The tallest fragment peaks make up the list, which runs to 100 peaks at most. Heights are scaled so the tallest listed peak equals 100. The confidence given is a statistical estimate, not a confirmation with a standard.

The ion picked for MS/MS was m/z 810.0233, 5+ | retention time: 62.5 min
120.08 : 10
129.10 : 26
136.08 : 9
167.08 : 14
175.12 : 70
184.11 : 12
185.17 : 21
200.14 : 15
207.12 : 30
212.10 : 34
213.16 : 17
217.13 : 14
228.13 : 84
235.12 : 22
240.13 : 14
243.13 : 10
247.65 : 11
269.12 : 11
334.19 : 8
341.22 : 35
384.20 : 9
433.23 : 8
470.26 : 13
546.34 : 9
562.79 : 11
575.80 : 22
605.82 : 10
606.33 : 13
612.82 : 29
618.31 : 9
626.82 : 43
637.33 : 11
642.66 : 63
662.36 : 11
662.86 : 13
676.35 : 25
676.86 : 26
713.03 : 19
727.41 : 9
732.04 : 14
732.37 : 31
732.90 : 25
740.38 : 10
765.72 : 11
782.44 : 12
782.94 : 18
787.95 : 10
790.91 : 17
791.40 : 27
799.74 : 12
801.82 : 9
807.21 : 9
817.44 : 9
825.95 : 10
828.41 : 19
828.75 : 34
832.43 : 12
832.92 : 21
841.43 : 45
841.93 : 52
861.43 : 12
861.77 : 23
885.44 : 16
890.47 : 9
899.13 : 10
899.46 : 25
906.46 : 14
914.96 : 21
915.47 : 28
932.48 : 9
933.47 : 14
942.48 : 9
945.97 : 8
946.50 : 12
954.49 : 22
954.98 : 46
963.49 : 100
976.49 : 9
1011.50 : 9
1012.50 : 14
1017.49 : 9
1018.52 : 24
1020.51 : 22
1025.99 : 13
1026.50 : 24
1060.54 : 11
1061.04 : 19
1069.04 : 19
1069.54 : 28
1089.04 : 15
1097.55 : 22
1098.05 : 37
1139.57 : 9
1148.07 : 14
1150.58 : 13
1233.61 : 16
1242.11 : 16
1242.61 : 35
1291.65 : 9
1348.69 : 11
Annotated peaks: y1 at 175.12 | y3++ at 247.65 | y6++ at 433.23 | y8++ at 575.80 | y8+++ at 384.20 | y11++ at 740.38 | y12++ at 790.91 | y13++ at 841.43 | y14++ at 914.96 | y15++ at 963.49 | y15+++ at 642.66 | y16++ at 1020.51 | y17++ at 1069.04 | y17+++ at 713.03 | y18++ at 1097.55 | y18+++ at 732.04 | y19++ at 1148.07 | y19+++ at 765.72 | y21++ at 1242.11 | y21+++ at 828.41 | y22++ at 1291.65 | y22+++ at 861.43 | y23+++ at 899.13 | b2 at 228.13 | b3 at 341.22 | b4 at 470.26 | b6 at 727.41 | b7 at 890.47 | b8 at 1018.52 | b10++ at 626.82 | b11++ at 676.35 | b12++ at 732.90 | b14++ at 825.95 | y7-H2O at 976.49 | y13-H2O++ at 832.43 | y13-NH3++ at 832.92 | y14-NH3++ at 906.46 | y15-H2O++ at 954.49 | y15-NH3++ at 954.98 | y16-H2O++ at 1011.50 | y18-NH3++ at 1089.04 | y19-NH3++ at 1139.57 | y21-NH3++ at 1233.61 | b10-NH3++ at 618.31 | b17-H2O++ at 946.50 | a2 at 200.14 | int PN-CO at 184.11 | int VI-CO at 185.17 | int PH-CO at 207.12 | int PN at 212.10 | int VI at 213.16 | int PH at 235.12 | int IE at 243.13 | int GPN at 269.12 | int PHV at 334.19 | int PHVIV at 546.34 | Imm-F at 120.08 | Imm-Y at 136.08 | b11++ isotope at 676.86 | y18+++ isotope at 732.37 | y12++ isotope at 791.40 | y21+++ isotope at 828.75 | y13++ isotope at 841.93 | y22+++ isotope at 861.77 | y23+++ isotope at 899.46 | y14++ isotope at 915.47 | y17++ isotope at 1069.54 | y18++ isotope at 1098.05 | y21++ isotope at 1242.61
Candidates, best first: {"(+43.01)-AIIEKEYQPHVIVSTTGPNPFTTLTDRELEEYRR": "99%"}
Modified residues: carbamylation on the N-terminus
Precursor mass error: +6.3 ppm
Cleavages seen: 24 of 33
Protein's organism: Homo sapiens
Precursor neutral mass: 4045.080 Da
Order not fixed by the main ion series: A1-I2, K5-E6, P9-H10, L24-D26, R27-E28, L29-E31, Y32-R33

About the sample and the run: The sample under study is from Homo sapiens. Conditions of this sample: clinical group: histologically normal; time: adult; material: natural killer cells; extract: basic reversed-phase peptide fractionation; method: basic reversed-phase fractionation, LTQ Orbitrap Elite; fraction: 17. Proteolytic enzyme: trypsin. The technique used to fragment the peptides was HCD.